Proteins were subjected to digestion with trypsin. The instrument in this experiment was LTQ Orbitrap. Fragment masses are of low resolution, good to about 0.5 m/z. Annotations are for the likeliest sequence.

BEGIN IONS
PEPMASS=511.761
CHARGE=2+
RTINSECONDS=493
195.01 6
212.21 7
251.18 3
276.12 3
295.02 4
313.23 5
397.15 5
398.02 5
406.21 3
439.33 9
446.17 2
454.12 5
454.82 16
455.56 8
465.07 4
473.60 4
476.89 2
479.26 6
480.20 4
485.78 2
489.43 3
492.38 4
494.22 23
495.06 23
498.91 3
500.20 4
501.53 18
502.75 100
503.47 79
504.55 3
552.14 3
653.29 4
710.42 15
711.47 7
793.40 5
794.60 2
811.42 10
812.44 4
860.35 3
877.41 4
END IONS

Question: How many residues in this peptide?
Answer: 9 residues long.

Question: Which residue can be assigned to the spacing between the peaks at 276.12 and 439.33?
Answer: The gap comes to 163.21. The residue that fits is tyrosine (Y), residue mass 163.06.

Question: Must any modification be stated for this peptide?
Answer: Modifications to report: none.

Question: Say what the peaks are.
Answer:
276.12,y(2)
439.33,y(3)
653.29,y(5)
710.42,y(6)
811.42,y(7)
454.82,y(8) 2+
212.21,b(2)
313.23,b(3)
793.40,y(7)-H2O
195.01,b(2)-NH3
502.75,p-H2O 2+
711.47,y(6) isotope
794.60,y(7)-H2O isotope
812.44,y(7) isotope

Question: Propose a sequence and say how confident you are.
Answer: {"NPTGTIYEK": 0.99}

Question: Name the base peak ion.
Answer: Assignment for m/z 502.75: p-H2O 2+, i.e. the whole peptide after loss of water.

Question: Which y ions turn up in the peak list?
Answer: y2, y3, y5, y6, y7 and y8.

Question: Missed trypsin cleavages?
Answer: Count: 0.

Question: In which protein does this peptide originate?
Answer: Amidohydrolase family protein (LEL_01526, A0A168KPT1, Akanthomyces lecanii), residues 170 to 178.